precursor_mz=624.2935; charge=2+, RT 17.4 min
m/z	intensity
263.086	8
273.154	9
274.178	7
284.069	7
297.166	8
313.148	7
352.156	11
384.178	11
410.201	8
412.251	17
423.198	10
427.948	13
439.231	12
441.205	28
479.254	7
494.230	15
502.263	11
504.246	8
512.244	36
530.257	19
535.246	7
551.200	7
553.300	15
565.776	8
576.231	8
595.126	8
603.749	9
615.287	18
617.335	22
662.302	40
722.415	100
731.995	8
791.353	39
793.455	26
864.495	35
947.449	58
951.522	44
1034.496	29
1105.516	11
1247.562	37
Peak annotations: {"b6-H2O+": 439.231, "y4+": 504.246, "precursor-H2O++": 615.287, "y6+": 662.302, "y7+": 791.353, "y9+": 947.449, "y11+": 1105.516}
Top hit: AAASGVQ[+0.9840]SADDVR
Assignment confidence: strong, 90%
Other candidates: -
Mods: deamidation on Q7
Precursor mass error: -5.2 ppm
Share of listed intensity explained: 24%
Cleavages seen: 5 of 12
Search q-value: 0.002
Source protein: Deoxyguanosinetriphosphate triphosphohydrolase-like protein (CCNA_02087, B8GX62)
Protein positions: 277-289
Neutral mass: 1246.572 Da

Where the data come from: The sample originates from Caulobacter vibrioides NA1000. Proteins were cut into peptides with trypsin. MS instrument: timsTOF Pro.